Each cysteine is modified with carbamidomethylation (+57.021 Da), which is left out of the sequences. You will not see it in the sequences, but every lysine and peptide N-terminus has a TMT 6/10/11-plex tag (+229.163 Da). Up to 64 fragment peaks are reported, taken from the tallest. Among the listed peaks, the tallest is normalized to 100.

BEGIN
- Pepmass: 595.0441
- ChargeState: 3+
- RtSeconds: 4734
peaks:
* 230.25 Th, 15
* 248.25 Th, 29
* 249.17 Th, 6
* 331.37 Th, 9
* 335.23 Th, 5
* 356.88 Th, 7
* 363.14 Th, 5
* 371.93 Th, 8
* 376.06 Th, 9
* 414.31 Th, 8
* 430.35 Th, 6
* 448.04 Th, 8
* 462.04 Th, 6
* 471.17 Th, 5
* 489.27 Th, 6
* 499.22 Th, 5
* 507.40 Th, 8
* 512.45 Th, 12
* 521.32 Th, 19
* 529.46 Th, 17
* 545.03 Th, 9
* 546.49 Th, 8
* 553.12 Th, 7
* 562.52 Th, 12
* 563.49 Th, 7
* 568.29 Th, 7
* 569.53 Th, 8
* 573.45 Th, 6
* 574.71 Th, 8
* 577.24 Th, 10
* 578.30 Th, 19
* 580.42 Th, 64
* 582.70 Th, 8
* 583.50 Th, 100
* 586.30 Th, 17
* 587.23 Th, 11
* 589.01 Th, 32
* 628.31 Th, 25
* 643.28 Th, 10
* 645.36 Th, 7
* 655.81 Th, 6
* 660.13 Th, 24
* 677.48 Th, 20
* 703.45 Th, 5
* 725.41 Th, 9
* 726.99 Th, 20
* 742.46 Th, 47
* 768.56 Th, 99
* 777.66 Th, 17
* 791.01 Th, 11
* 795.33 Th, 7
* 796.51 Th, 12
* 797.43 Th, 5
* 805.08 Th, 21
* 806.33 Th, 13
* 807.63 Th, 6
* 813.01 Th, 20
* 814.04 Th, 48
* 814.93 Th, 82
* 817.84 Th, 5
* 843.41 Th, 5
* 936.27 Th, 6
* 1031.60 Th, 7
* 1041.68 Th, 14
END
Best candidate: TVVVNPTTPLKR
Reliability: confident, 99%
Chemical formula: C75[13C]8H145N19[15N]2O21
Monoisotopic mass: 1782.1133 Da
Bonds covered: 7 of 11
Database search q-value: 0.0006
From protein: Narbonolide/10-deoxymethynolide synthase PikA1 (PAPYR_8948, A0ABQ8U9J5)
Taxon: Paratrimastix pyriformis
Observed mass: 1782.110 Da
Order taken from the database: N5-T7, T8-P9, L10-K11
Peak assignments:
331.37: b1
371.93: y4^2 or b5^2
430.35: b2
512.45: b8-H2O^2 or y7-H2O^2
521.32: y7^2 or b8^2
529.46: b3
578.30: y8^2
589.01: precursor-H2O^3
628.31: b4 or y9^2
645.36: y3
677.48: y10^2
725.41: b5-NH3 or y4-NH3
726.99: y11^2
742.46: y4 or b5
805.08: b11^2
843.41: y5
1041.68: y7 or b8

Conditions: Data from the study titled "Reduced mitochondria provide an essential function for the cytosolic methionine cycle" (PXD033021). Sample source (organism): Paratrimastix pyriformis. The sample: material: cells; tmt channels: differential centrifugation subcellular fractions (LOPIT). The proteins underwent trypsin digestion. Mass spectrometer: Orbitrap Fusion. Fragmentation method: CID. Expect fragment mass errors of up to 0.5 m/z.